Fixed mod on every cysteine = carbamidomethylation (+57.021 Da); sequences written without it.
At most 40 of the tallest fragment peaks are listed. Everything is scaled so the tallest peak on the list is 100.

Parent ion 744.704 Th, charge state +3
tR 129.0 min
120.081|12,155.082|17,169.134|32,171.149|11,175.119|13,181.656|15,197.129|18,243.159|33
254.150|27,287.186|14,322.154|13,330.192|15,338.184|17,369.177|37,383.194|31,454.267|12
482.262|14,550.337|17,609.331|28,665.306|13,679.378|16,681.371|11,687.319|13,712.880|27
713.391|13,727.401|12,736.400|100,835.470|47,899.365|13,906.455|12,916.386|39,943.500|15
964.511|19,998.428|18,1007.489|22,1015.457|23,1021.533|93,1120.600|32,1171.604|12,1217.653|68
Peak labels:
169.134,int VP-CO
171.149,a2
175.119,y1
197.129,int VP
254.150,int PVG
338.184,y2
383.194,int PVGE
482.262,int PVGEV
550.337,y4
609.331,y11 2+
679.378,y5
687.319,b6
736.400,y6
835.470,y7
899.365,b8-NH3
916.386,b8
964.511,y8
998.428,b9-NH3
1015.457,b9
1021.533,y9
1120.600,y10
1217.653,y11
Call: VVDQNMNDVPVGEVGEIVYR
P(correct): 0.99
Next best: none in contention
Modified residues: none | Calculated mass: 2231.0892 Da | Matched intensity: 70% | Backbone bonds with an ion: 12 of 19 | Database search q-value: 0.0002 | Taxon: Mycobacterium tuberculosis | Observed mass: 2231.090 Da | Order not shown by the fragments: V1-M6, N7-D8, I17-V18

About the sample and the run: In terms of species, the sample is from Mycobacterium tuberculosis H37Rv. The sample was digested using trypsin. The instrument used was Orbitrap Eclipse.